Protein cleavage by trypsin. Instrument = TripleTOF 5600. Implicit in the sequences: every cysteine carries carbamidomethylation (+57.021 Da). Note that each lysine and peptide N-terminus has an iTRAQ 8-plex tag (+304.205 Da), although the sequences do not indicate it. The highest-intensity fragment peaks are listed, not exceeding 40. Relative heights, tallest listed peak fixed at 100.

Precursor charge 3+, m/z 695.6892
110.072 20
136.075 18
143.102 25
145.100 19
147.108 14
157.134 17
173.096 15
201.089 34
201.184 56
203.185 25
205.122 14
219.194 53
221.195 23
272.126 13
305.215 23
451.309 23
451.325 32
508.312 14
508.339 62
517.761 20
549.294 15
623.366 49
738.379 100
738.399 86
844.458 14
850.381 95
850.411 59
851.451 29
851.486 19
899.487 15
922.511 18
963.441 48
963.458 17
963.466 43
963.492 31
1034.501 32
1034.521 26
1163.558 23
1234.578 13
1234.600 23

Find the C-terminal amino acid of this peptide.
Lysine, written K.

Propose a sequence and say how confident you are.
PM(+15.99)EDGLAEAIDDGK [0.90]; else P(+15.99)MEDGLAEAIDDGK [0.10]
Positional isomers that this scan does not fully resolve.

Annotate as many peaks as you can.
b5 at 850.381, y4 at 738.399, y2 at 508.339, y3 at 623.366, b6 at 963.466, y1 at 451.325, b7 at 1034.521, tag ion at 305.215, b8 at 1163.558, b9 at 1234.600, y7-NH3++ at 517.761, y5 at 851.486, y6 at 922.511, b2 at 549.294, AEA internal at 272.126

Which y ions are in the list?
y1, y2, y3, y4, y5 and y6.